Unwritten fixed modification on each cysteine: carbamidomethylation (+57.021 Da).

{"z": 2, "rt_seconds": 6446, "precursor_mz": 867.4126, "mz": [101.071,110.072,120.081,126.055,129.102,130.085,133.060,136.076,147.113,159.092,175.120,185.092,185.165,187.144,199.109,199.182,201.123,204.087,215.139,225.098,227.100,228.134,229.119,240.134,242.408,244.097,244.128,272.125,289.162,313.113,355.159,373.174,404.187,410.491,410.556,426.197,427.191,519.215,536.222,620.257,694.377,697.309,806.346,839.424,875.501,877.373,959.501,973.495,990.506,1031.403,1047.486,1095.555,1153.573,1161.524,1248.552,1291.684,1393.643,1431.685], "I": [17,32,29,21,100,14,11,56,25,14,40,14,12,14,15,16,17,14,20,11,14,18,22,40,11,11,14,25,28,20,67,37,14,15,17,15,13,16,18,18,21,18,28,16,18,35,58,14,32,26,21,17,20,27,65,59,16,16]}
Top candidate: DGVTISNGLAWTDDNR
Estimated confidence: 90%
Other possibilities: nothing close
Modifications: none; Calculated monoisotopic mass: 1732.8016 Da; Bond coverage: 12 of 15; Measured neutral mass: 1732.811 Da
Explained peaks:
mz,ion
159.092,Imm-W
175.120,y1
244.128,a3
272.125,b3
289.162,y2
355.159,b4-H2O
373.174,b4
404.187,y3
519.215,y4
620.257,y5
806.346,y6
839.424,b9-H2O
877.373,y7
1047.486,y9
1161.524,y10
1248.552,y11

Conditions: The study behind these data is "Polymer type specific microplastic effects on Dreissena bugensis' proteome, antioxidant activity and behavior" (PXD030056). The origin of the sample is Dreissena rostriformis bugensis. Sample conditions: material: digestive gland. The digest was prepared with trypsin. Instrument: Q Exactive HF-X.